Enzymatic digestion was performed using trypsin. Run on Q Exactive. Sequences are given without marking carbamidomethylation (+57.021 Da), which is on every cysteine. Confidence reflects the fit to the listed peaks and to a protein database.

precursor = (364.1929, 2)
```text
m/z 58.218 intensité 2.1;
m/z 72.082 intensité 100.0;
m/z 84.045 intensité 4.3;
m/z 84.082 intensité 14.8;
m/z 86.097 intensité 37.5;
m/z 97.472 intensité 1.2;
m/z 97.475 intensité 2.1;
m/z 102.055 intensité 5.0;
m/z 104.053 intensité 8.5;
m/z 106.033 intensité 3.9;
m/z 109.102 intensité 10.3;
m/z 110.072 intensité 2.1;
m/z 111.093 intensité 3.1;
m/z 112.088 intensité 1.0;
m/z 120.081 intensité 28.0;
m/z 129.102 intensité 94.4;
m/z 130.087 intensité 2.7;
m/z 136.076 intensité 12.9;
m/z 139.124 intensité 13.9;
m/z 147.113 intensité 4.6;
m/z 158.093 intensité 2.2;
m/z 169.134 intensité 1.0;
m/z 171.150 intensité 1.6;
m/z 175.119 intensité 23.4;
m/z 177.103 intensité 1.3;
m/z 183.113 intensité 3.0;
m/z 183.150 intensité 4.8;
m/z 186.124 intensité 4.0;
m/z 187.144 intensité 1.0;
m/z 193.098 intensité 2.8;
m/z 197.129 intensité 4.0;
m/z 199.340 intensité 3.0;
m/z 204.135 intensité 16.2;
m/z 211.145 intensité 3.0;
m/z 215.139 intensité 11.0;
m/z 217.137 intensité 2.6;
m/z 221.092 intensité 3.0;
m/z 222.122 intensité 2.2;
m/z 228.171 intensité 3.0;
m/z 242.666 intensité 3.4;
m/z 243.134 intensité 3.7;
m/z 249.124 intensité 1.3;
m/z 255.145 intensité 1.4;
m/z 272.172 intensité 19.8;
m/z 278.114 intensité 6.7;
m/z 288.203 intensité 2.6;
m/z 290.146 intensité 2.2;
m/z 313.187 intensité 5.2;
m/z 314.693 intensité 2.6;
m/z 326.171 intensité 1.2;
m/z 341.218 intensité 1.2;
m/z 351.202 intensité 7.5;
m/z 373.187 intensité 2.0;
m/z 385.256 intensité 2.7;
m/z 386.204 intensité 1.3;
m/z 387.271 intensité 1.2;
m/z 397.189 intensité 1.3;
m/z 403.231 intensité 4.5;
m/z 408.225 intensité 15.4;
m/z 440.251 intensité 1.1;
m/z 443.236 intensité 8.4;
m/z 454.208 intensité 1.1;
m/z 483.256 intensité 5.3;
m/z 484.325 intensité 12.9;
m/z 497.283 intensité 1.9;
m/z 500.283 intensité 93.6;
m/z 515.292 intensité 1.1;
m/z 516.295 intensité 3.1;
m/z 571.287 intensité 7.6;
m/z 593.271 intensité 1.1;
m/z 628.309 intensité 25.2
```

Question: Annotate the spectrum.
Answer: 72.08 (immonium V), 129.10 (a2), 120.08 (immonium F), 628.31 (y6), 204.14 (y2), 408.23 (y4), 84.08 (immonium K-NH3), 136.08 (immonium Y), 571.29 (y5), 351.20 (y3), 278.11 (internal GYG), 147.11 (y1), 186.12 (y2-H2O), 221.09 (internal GY), 193.10 (internal GY-CO), 130.09 (y1-NH3)

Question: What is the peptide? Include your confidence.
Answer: VGYGFGK
P(correct): 0.99